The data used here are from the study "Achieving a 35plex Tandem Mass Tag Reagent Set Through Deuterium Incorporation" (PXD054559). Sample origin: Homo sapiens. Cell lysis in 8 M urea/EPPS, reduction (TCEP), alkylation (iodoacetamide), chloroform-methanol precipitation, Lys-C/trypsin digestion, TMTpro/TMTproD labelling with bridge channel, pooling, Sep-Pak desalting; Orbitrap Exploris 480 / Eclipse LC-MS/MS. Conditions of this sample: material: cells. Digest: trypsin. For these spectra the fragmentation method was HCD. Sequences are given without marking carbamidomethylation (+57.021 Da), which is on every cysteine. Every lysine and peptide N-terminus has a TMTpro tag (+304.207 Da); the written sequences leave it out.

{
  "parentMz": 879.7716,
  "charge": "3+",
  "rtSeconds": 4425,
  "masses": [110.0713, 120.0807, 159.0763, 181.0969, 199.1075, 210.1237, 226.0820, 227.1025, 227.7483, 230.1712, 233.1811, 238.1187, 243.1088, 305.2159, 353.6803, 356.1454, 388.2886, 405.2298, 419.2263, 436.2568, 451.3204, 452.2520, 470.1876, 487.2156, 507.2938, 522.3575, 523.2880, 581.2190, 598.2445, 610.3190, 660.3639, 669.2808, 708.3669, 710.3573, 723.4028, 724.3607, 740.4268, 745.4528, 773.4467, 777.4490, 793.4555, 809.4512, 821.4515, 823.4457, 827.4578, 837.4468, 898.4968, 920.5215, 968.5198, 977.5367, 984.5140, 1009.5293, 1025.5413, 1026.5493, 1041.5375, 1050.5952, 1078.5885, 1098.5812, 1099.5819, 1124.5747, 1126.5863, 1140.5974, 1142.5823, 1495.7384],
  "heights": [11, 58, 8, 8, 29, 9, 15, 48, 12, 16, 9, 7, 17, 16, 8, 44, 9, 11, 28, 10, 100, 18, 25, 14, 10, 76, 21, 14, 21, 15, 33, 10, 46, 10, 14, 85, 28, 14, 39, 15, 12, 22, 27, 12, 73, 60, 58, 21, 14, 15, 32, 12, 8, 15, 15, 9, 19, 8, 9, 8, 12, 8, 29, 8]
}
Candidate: M(ox)ASNIFGTPEENQASW(diox)AK
P(correct): 90%
Elemental formula: C102[13C]14H179N25[15N]4O38S; Intensity explained: 77%; Cleavages seen: 15 of 17; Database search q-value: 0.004; From protein: Jupiter microtubule associated homolog 1 (JPT1, Q9UK76); Protein's organism: Homo sapiens
Peaks accounted for: immonium F = 120.0807, internal AS = 159.0763, internal TP-H2O = 181.0969, internal TP = 199.1075, internal PE = 227.1025, internal NQ = 243.1088, cleaved tag = 305.2159, internal PEE = 356.1454, y4-H2O²⁺ = 405.2298, internal IFGT = 419.2263, y1 = 451.3204, b1 = 452.2520, internal PEEN = 470.1876, y2 = 522.3575, b2 = 523.2880, internal PEENQ = 598.2445, b3 = 610.3190, b4-CH4SO = 660.3639, internal PEENQA = 669.2808, y3-NH3 = 723.4028, b4 = 724.3607, y3 = 740.4268, b5-CH4SO = 773.4467, y4-H2O = 809.4512, y4 = 827.4578, b5 = 837.4468, y5 = 898.4968, b6-CH4SO = 920.5215, b7-CH4SO = 977.5367, b6 = 984.5140, y6-NH3 = 1009.5293, y6 = 1026.5493, b7 = 1041.5375, b8-CH4SO = 1078.5885, b8-H2O = 1124.5747, y7 = 1140.5974, b8 = 1142.5823, y10 = 1495.7384